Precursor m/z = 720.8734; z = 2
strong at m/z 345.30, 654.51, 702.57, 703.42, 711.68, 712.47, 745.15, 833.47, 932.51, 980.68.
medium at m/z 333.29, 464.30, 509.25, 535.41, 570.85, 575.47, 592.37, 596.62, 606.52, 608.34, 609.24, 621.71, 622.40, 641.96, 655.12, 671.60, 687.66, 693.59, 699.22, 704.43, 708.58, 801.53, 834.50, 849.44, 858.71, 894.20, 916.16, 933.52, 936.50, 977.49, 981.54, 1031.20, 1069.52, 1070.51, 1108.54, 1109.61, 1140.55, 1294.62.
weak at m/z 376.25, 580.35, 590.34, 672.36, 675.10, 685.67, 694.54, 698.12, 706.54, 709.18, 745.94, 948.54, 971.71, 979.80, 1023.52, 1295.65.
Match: GTAAAHVIQQMWK 99%
Modifications: none
Calculated mass: 1439.7344 Da
Precursor mass error: -1.5 ppm
Intensity explained: 49%
Cleavages seen: 10 of 12
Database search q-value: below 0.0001
Neutral mass: 1439.732 Da
Residues the ladder does not order: G1-T2, I8-Q9
Identified fragments:
- 333.29: y2
- 464.30: y3
- 509.25: b6
- 535.41: y8++
- 570.85: y9++
- 580.35: a7
- 590.34: b7-H2O
- 592.37: y4
- 606.52: y10++
- 608.34: b7
- 609.24: b7 isotope
- 641.96: y11++
- 703.42: b8-H2O
- 704.43: b8-H2O isotope
- 711.68: parent-H2O++
- 833.47: y6
- 834.50: y6 isotope
- 849.44: b9
- 932.51: y7
- 933.52: y7 isotope
- 977.49: b10
- 1069.52: y8
- 1070.51: y8 isotope
- 1108.54: b11
- 1109.61: b11 isotope
- 1140.55: y9
- 1294.62: b12
- 1295.65: b12 isotope

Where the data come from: Sample: Magallana gigas. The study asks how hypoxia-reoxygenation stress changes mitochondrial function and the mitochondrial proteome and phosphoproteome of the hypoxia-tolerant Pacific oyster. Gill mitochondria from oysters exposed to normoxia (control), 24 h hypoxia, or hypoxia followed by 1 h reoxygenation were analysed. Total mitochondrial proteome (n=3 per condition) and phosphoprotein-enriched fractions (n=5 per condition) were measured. Conditions of this sample: material: gill mitochondria; extract: phosphoprotein-enriched mitochondrial proteins. Proteolysis: trypsin. The fragment scans are low resolution (about ±0.5 m/z).